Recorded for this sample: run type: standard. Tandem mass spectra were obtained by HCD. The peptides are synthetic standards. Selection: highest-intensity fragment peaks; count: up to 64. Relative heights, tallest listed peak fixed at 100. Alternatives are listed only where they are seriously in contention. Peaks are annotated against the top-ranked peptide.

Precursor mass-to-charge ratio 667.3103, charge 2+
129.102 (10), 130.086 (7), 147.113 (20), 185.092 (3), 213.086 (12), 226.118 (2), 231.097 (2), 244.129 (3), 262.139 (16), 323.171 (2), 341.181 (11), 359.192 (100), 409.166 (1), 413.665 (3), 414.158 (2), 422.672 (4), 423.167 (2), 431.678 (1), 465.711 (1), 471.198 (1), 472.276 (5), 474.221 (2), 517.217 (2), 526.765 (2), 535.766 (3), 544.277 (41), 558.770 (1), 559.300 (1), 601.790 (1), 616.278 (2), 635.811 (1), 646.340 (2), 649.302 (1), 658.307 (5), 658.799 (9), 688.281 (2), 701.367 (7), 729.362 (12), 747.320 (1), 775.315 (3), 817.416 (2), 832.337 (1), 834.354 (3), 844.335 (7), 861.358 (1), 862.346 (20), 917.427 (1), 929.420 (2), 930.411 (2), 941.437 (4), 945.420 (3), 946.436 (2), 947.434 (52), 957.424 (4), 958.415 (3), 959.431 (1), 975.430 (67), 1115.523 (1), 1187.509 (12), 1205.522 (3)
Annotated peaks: 129.10 (y1-H2O), 130.09 (y1-NH3), 147.11 (y1), 185.09 (PD-CO internal), 213.09 (PD internal), 244.13 (y2-H2O), 262.14 (y2), 341.18 (y3-H2O), 359.19 (y3), 422.67 (b8-H2O^2), 423.17 (b8-NH3^2), 431.68 (b8^2), 472.28 (y4), 517.22 (b4), 535.77 (y10-NH3^2), 544.28 (y10^2), 601.79 (y11^2), 646.34 (y6), 658.31 (prec-H2O^2), 658.80 (prec-NH3^2), 688.28 (b6), 747.32 (a7), 775.32 (b7), 834.35 (a8), 844.34 (b8-H2O), 862.35 (b8), 947.43 (a9), 957.42 (b9-H2O), 975.43 (b9), 1187.51 (b11)
Possible identities:
1) MDNRGNSSLPDK [0.99]
PTMs: none | Measured neutral mass: 1332.606 Da